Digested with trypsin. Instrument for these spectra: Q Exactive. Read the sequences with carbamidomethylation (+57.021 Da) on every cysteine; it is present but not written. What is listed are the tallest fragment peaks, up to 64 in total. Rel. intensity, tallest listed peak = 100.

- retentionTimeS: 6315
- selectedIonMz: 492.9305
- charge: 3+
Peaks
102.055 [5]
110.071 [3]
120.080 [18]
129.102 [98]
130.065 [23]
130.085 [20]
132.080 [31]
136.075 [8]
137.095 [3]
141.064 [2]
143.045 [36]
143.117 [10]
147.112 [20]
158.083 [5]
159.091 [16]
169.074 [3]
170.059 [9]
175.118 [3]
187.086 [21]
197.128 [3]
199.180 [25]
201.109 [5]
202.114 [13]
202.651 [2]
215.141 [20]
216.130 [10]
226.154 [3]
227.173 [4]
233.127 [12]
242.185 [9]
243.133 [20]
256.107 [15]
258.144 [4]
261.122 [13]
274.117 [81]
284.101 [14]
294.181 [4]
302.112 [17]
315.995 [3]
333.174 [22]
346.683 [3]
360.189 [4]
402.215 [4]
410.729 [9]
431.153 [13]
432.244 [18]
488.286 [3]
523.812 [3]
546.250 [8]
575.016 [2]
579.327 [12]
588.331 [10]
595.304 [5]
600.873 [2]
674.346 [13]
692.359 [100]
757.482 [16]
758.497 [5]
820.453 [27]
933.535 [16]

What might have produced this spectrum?
1) DWELIKPYVGEK (0.99)

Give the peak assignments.
102.06 = E immonium; 129.10 = y1-H2O; 130.09 = y1-NH3; 136.08 = Y immonium; 147.11 = y1; 158.08 = y3-H2O++; 159.09 = W immonium; 199.18 = int LI-CO; 226.15 = int KP; 227.17 = int LI; 233.13 = int PY-CO; 242.19 = int IK; 243.13 = int EL; 258.14 = y2-H2O; 261.12 = int PY; 274.12 = a2; 284.10 = b2-H2O; 302.11 = b2; 333.17 = y3; 346.68 = y6++; 360.19 = int PYV; 402.22 = y7-NH3++; 410.73 = y7++; 431.15 = b3; 432.24 = y4; 488.29 = int KPYV; 523.81 = y9++; 546.25 = int PYVGE; 579.33 = y10-H2O++; 588.33 = y10++; 595.30 = y5; 674.35 = y6-H2O; 692.36 = y6; 820.45 = y7; 933.54 = y8